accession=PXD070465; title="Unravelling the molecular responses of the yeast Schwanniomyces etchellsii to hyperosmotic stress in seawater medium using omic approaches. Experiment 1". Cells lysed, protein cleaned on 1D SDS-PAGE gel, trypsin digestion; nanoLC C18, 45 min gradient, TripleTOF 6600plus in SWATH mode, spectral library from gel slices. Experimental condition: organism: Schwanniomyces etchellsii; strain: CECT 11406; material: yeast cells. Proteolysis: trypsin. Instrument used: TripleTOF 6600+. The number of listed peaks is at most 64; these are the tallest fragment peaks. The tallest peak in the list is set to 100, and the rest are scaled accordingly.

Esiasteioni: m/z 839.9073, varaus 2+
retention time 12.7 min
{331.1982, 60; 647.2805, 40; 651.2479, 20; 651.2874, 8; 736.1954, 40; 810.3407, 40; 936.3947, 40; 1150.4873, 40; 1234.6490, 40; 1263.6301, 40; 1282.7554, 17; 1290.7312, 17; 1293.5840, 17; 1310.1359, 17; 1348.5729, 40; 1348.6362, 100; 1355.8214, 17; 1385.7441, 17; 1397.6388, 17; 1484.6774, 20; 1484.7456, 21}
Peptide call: HGSYTTYPDQVVPSK
Assignment confidence: 90%
Theoretical neutral mass: 1677.7999 Da | Mass error: +0.1 ppm | Matched intensity: 51% | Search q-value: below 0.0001 | Measured neutral mass: 1677.800 Da | Stretches of unproven order: H1-G2, S3-Y4, P8-Q10, P13-K15
Fragment annotation:
m/z 1348.6362: b12
m/z 331.1982: y3
m/z 647.2805: b6
m/z 810.3407: b7
m/z 1150.4873: b10
m/z 1234.6490: y11
m/z 1484.7456: y13